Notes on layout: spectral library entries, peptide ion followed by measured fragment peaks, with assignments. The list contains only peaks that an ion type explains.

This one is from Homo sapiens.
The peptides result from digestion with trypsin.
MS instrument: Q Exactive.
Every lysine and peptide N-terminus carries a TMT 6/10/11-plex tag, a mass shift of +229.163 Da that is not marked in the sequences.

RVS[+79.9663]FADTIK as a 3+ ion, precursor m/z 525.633
120.082 6 immonium F
193.640 7 b1^2+
230.171 13 tag ion
277.685 36 b3-H3PO4^2+
326.672 4 b3^2+
351.220 21 b4-H3PO4^2+
376.277 32 y1
386.740 9 b5-H3PO4^2+
444.252 49 b6-H3PO4^2+
489.363 15 y2
492.971 100 prec-H3PO4^3+
494.775 5 b7-H3PO4^2+
590.410 30 y3
705.436 15 y4
776.478 6 y5
Reliability: 99%